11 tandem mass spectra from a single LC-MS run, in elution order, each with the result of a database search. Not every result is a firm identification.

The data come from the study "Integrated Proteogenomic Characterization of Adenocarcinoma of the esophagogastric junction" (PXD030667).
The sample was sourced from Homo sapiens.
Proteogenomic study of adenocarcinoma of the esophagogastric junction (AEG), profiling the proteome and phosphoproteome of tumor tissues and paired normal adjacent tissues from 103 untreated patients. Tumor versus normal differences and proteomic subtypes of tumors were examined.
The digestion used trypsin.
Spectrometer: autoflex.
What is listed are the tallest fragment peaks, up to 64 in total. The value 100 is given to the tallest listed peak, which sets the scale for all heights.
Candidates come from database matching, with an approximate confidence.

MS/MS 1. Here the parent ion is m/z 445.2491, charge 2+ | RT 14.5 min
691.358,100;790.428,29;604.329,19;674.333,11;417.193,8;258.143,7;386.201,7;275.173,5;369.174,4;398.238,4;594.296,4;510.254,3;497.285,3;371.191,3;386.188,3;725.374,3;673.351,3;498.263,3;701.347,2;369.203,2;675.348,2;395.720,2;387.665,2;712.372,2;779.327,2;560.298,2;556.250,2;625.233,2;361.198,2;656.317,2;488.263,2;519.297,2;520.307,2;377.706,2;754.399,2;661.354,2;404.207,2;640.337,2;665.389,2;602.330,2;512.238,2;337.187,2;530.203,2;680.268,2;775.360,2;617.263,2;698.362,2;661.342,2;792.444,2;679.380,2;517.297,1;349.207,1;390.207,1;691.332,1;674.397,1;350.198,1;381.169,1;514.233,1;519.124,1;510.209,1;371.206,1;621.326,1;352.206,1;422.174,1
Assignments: y2 275.17, y3 404.21, y4 517.30, y5 604.33, y6 691.36, y7 790.43, y7(2+) 395.72, y2-NH3 258.14, y3-H2O 386.20, y6-H2O 673.35, y6-NH3 674.33, b7-H2O 725.37, int IEQ 371.19
Proposed sequence: VVSSIEQK
Estimated confidence: 98%
Alternative assignments: none close
Monoisotopic mass: 888.4916 Da
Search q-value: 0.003
Organism: Homo sapiens
Residues whose order the peaks leave open: Q7-K8

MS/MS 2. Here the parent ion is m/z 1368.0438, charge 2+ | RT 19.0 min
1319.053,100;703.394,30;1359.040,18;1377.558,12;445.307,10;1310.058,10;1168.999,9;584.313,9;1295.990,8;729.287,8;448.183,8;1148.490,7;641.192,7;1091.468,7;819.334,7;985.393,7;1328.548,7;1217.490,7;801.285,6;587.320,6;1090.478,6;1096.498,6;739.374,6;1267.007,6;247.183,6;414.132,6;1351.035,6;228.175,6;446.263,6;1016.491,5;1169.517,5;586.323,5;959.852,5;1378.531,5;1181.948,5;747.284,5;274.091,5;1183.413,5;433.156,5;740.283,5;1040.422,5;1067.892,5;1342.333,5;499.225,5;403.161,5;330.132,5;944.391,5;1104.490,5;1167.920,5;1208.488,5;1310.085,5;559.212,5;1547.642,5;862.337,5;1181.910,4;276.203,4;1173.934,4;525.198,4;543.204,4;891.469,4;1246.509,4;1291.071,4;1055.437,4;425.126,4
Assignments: y4 445.31, y6 703.39, y21(2+) 1217.49, b4 559.21, b6 747.28, b9 1090.48, b12 1377.56, y9-H3PO4 1016.49, y14-H3PO4 1547.64, y21-H2O(2+) 1208.49, b6-H2O 729.29, b8-H2O 944.39, b21-H3PO4(2+) 1181.95, a3 403.16, p-H3PO4(2+) 1319.05, p-H2O(2+) 1359.04
Proposed sequence: WDEQTSNTKGDDDEES[Phospho]DEEAVKK
Estimated confidence: 90%
Alternative assignments: none close
Monoisotopic mass: 2734.0767 Da
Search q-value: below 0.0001
Organism: Homo sapiens
Residues whose order the peaks leave open: W1-D2, E3-Q4, T5-S6, N7-K9, G10-D12, D13-D17, A20-K23

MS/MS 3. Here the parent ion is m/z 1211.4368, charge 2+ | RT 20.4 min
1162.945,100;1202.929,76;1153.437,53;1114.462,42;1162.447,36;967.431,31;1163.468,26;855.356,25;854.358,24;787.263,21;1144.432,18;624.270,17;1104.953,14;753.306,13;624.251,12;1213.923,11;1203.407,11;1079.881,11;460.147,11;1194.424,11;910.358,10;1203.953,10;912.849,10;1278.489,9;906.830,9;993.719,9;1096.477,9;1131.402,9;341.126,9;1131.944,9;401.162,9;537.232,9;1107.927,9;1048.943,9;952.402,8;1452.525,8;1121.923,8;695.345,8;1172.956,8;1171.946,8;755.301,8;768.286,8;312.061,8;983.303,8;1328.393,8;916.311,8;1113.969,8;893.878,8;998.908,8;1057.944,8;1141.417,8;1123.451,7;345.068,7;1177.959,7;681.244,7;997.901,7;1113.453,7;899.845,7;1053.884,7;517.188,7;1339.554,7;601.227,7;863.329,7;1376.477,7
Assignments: y4 537.23, y5 624.27, y6 753.31, y7 854.36, y8 967.43, y9 1096.48, y11 1339.55, b6 787.26, b7 916.31, p-H3PO4(2+) 1162.45, p-NH3(2+) 1202.93, y7 M+1 855.36
Proposed sequence: ETTC[Carbamidomethyl]S[Phospho]KES[Phospho]NEELTESC[Carbamidomethyl]ETK
Estimated confidence: 55%
Alternative assignments: ET[Phospho]TC[Carbamidomethyl]SKES[Phospho]NEELTESC[Carbamidomethyl]ETK, 20%; ETT[Phospho]C[Carbamidomethyl]SKES[Phospho]NEELTESC[Carbamidomethyl]ETK, 20%
The site of the modification is ambiguous.
Organism: Homo sapiens

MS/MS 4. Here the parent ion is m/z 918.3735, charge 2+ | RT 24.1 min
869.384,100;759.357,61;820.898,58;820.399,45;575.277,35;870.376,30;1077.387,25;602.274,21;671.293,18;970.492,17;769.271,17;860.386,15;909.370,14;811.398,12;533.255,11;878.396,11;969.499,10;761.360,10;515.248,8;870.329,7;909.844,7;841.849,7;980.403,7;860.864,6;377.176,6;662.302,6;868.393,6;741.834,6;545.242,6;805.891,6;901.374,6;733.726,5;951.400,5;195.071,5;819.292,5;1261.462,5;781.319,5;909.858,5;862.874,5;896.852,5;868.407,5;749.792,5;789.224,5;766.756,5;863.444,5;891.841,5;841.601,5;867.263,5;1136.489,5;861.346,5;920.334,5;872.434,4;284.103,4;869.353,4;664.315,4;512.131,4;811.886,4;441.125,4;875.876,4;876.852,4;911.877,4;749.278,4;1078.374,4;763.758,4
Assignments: y3 377.18, y5 575.28, y6 662.30, y7 759.36, y8 872.43, y9 969.50, y10 1136.49, b5 533.26, b7 867.26, b9 1077.39, b11 1261.46, b5-H2O 515.25, b6-H3PO4 602.27, b7-H3PO4 769.27, p-H3PO4(2+) 869.38, p-H2O(2+) 909.37, p-NH3(2+) 909.86
Proposed sequence: TSSKES[Phospho]S[Phospho]PIPSPTSDR
Estimated confidence: 95%
Alternative assignments: none close
Monoisotopic mass: 1834.7387 Da
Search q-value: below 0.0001
Organism: Homo sapiens
Residues whose order the peaks leave open: T1-E5, P12-T13, S14-R16

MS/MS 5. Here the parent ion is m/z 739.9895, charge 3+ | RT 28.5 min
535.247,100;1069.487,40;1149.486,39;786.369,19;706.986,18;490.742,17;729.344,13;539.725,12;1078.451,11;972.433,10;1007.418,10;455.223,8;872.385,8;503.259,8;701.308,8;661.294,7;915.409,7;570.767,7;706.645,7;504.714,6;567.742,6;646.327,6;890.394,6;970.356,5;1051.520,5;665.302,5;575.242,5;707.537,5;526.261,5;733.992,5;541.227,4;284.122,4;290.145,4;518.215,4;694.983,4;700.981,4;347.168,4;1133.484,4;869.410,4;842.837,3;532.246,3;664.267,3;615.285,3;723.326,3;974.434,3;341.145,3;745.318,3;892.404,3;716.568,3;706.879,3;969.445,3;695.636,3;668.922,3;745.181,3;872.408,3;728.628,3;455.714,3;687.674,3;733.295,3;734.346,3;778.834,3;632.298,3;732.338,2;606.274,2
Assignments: y3 347.17, y5 503.26, y6 632.30, y7 729.34, y8 786.37, y9 915.41, y10 972.43, y11 1069.49, y11(2+) 535.25, y12(2+) 570.77, y13(2+) 606.27, y20(2+) 969.45, b9 1007.42, b10 1078.45, b10(2+) 539.73, b11 1149.49, b11(2+) 575.24, b15(2+) 745.32, y15-H2O(2+) 661.29, b9-H3PO4(2+) 455.22, b10-H3PO4(2+) 490.74, b11-H3PO4 1051.52, b11-H3PO4(2+) 526.26, p-H2O(3+) 733.99, int PGE 284.12, int PGEG 341.15
Proposed sequence: S[Phospho]LPREESAGAAPGEGPEGVDGR
Estimated confidence: 60%
Alternative assignments: SLPREES[Phospho]AGAAPGEGPEGVDGR, 35%
The site of the modification is ambiguous.
Organism: Homo sapiens

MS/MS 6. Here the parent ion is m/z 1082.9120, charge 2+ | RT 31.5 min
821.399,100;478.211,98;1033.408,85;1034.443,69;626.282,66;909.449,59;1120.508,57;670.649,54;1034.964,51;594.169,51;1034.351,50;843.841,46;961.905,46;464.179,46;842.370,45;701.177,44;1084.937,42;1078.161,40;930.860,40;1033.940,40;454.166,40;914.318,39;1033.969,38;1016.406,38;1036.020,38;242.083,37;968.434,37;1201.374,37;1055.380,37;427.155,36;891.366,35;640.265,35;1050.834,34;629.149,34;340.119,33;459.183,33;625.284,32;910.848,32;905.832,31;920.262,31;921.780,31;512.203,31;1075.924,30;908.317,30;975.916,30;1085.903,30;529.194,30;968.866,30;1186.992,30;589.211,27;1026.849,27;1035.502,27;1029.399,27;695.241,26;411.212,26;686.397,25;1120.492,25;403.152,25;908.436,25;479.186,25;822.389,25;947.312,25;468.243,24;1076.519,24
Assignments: y4 478.21, y5 625.28, y7 821.40, y8 908.44, y10 1120.51, b6 403.15, y20-H3PO4(2+) 961.91, b8-H2O 529.19, b12-H3PO4 947.31, p-H3PO4(2+) 1033.94, p-H3PO4(2+) M+1 1034.44
Proposed sequence: GSGSGGSGSDS[Phospho]EPDSPVFEDSK
Estimated confidence: 40%
Alternative assignments: GSGSGGS[Phospho]GSDSEPDSPVFEDSK, 25%; GSGSGGSGS[Phospho]DSEPDSPVFEDSK, 20%
The site of the modification is ambiguous.
Organism: Homo sapiens

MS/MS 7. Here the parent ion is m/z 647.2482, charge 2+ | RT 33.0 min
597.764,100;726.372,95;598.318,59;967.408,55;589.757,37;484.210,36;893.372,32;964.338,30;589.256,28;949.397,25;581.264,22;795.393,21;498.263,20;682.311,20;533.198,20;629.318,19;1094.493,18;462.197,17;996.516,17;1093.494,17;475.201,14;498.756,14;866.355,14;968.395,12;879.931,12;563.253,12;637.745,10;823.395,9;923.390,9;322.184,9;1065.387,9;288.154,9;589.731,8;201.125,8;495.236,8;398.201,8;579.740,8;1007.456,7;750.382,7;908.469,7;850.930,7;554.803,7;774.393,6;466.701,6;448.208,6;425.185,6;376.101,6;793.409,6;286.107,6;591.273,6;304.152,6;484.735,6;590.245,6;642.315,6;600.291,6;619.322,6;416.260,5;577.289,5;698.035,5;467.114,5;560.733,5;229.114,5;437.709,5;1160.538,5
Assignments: y2 322.18, y5 581.26, y6 682.31, y8 964.34, y9 1065.39, y9(2+) 533.20, y10(2+) 589.73, b2 229.11, y5-H2O 563.25, y8-H3PO4 866.36, y9-H3PO4 967.41, y9-H3PO4(2+) 484.21, a2 201.13
Proposed sequence: DITS[Phospho]DTSGDFR
Estimated confidence: 99%
Alternative assignments: none close
Monoisotopic mass: 1292.4922 Da
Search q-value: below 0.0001
Organism: Homo sapiens
Residues whose order the peaks leave open: S4-D5, S7-D9, F10-R11

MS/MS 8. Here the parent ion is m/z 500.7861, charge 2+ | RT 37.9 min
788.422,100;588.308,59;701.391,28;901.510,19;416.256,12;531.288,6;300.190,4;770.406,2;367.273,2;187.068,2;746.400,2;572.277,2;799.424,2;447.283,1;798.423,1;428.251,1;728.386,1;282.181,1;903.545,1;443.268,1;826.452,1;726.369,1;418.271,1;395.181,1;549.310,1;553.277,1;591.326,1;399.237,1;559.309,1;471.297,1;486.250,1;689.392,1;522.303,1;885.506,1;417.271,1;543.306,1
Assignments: y4 416.26, y5 531.29, y6 588.31, y7 701.39, y8 788.42, y9 901.51, b3 300.19, b9 826.45, y4-NH3 399.24, y8-H2O 770.41, b3-H2O 282.18
Proposed sequence: VLSIGDGIAR
Estimated confidence: 98%
Alternative assignments: none close
Monoisotopic mass: 999.5713 Da
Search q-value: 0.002
Organism: Homo sapiens
Residues whose order the peaks leave open: G7-A9

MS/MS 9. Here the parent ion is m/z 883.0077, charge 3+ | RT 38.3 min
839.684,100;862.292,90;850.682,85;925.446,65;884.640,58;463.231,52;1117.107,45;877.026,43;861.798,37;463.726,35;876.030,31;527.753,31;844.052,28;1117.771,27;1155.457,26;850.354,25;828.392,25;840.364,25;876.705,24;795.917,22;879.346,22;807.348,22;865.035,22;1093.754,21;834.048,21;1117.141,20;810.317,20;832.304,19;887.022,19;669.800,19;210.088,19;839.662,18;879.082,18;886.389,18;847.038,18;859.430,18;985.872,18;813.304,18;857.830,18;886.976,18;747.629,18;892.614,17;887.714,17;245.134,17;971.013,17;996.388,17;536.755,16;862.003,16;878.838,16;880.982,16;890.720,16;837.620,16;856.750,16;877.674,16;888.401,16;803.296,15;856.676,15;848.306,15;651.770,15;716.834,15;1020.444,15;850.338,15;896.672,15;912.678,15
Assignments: y7 828.39, y8 925.45, y8(2+) 463.23, y9(2+) 527.75, y14(2+) 810.32, b14(2+) 861.80, p-H3PO4(3+) 850.35, p-H2O(3+) 877.03
Proposed sequence: LKS[Phospho]VEDEM[Oxidation]DS[Phospho]PGEEPFYTGQGR
Estimated confidence: 60%
Alternative assignments: none close

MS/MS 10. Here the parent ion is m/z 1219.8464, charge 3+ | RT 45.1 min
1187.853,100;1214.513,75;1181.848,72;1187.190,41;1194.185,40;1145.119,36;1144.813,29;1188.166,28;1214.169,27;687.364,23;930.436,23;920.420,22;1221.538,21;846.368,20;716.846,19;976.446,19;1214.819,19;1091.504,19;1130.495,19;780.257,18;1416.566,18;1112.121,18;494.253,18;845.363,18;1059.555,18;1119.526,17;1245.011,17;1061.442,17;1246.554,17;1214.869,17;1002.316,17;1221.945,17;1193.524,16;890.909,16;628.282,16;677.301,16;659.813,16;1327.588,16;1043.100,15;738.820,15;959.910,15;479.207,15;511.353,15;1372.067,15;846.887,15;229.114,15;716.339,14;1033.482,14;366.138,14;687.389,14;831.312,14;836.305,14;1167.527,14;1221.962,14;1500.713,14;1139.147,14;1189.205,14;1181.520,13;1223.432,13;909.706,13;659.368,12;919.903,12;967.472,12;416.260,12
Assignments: y3 416.26, y6 687.39, y9 1059.56, y12(2+) 716.34, y18(2+) 1033.48, y30(3+) 1144.81, y17-NH3(2+) 967.47, b6-H2O 628.28, p-H3PO4(3+) 1187.19, p-NH3(3+) 1214.17, y12(2+) M+1 716.85, p-NH3(3+) M+1 1214.51
Proposed sequence: KPAT[Phospho]PAEDDEDDDIDLFGSDNEEEDKEAAQLR
Estimated confidence: 60%
Alternative assignments: none close

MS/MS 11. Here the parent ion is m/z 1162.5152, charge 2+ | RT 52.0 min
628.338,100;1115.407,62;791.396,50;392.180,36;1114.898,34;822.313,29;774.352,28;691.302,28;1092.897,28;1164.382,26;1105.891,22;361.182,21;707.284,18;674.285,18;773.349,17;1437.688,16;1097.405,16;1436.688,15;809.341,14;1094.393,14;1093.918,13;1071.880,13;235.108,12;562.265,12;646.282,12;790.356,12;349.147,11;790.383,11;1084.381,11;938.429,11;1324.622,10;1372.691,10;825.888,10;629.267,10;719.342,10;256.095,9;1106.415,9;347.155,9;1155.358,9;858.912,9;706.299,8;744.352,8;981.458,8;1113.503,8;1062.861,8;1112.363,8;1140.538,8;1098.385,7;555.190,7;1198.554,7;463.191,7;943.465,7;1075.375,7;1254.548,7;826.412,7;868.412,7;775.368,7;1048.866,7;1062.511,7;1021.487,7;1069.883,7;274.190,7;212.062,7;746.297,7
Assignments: y3 361.18, y6 628.34, y7 791.40, y8 938.43, y10 1140.54, b3 392.18, b6 691.30, b7 790.38, y9-H2O 1021.49, y10-NH3(2+) 562.27, y14-H3PO4 1436.69, b6-NH3 674.29, b7-NH3 773.35, int YAN 349.15, int YANN 463.19, y14-H3PO4 M+1 1437.69
Proposed sequence: DLYANNVLS[Phospho]GGTTM[Oxidation]YPGIADR
Estimated confidence: 80%
Alternative assignments: DLYANNVLSGGTT[Phospho]M[Oxidation]YPGIADR, 5%
The site of the modification is ambiguous.